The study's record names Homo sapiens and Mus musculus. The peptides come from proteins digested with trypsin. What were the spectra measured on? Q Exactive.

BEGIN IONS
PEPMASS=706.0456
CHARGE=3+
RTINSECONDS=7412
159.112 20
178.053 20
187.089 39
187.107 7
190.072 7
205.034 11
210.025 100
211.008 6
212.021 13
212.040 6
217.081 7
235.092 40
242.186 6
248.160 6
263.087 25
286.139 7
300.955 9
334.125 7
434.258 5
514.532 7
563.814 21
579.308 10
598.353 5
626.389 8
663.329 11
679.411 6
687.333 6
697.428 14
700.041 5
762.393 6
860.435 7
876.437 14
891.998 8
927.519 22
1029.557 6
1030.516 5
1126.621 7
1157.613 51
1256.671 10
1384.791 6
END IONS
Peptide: MMAN[+0.9840]GILKVPAINVNDSVTK
Confidence: 0.95
Not ruled out: none
Mods: deamidation on N4; Elemental formula: C91H158N24O29S2; Share of listed intensity explained: 46%; Cleavages seen: 9 of 19; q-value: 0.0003; Protein's organism: Homo sapiens; Order not fixed by the main ion series: N4-K8, P10-I12, N15-D16, S17-V18, T19-K20
Peak assignments:
m/z 248.160: y2
m/z 434.258: y4
m/z 663.329: y6
m/z 762.393: y7
m/z 876.437: y8
m/z 1157.613: y11
m/z 579.308: y11^2
m/z 1256.671: y12
m/z 891.998: y17^2
m/z 927.519: y18^2
m/z 263.087: b2
m/z 334.125: b3
m/z 860.435: b8
m/z 235.092: a2
m/z 700.041: p-18^3
m/z 159.112: internal-SV-28
m/z 187.107: internal-SV
m/z 242.186: internal-LK
m/z 286.139: internal-N[+0.9840]GI